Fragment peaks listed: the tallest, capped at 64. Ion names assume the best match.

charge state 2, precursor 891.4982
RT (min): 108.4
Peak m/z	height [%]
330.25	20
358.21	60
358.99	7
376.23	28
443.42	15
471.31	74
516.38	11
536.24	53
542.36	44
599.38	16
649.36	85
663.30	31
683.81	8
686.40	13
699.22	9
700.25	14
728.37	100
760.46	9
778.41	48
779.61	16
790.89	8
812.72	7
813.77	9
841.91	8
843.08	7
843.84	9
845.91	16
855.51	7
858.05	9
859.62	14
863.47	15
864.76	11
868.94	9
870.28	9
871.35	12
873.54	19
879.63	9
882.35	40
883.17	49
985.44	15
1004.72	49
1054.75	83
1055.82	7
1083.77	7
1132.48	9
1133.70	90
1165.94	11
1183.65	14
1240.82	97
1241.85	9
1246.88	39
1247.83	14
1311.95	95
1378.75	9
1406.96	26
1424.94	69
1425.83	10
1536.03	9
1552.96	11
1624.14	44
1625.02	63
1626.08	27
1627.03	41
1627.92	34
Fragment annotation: 376.23 y1+ +K[TMT6plex]; 536.24 y2+ +C[Carbamidomethyl]; 649.36 y3+ +I; 778.41 y4+ +E; 1054.75 y6+ +YL; 1183.65 y7+ +E; 1240.82 y8+ +G; 1311.95 y9+ +A; 1424.94 y10+ +L; 358.21 b1+ +[TMT6plex]-Q; 471.31 b2+ +L; 542.36 b3+ +A; 599.38 b4+ +G; 728.37 b5+ +E; 1004.72 b7+ +YL; 1133.70 b8+ +E; 1246.88 b9+ +I; 1406.96 b10+ +C[Carbamidomethyl]; 760.46 y4-H2O+; 330.25 a1+; 443.42 a2+; 1378.75 a10+; 873.54 b6-H2O+ or y5-H2O+; 882.35 parent-H2O++; 779.61 y4+ iso1; 1055.82 y6+ iso1; 1241.85 y8+ iso1; 1247.83 b9+ iso1; 1425.83 y10+ iso1
ID: [TMT6plex]-QLAGEYLEIC[Carbamidomethyl]K[TMT6plex]
Match probability: 0.99
Bond coverage: 9 of 10 | From protein: tRNA-dihydrouridine(16/17) synthase [NAD(P)(+)] (PAPYR_6234, A0ABQ8UJJ8) | Protein's organism: Paratrimastix pyriformis | Order not shown by the fragments: Y6-L7

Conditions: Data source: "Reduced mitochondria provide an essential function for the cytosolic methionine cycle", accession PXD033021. The sample originates from Paratrimastix pyriformis. Conditions of this sample: material: cells; tmt channels: differential centrifugation subcellular fractions (LOPIT). Enzyme used for proteolysis: trypsin. Instrument: Orbitrap Fusion; fragmentation: CID. Fragment tolerance: 0.5 m/z.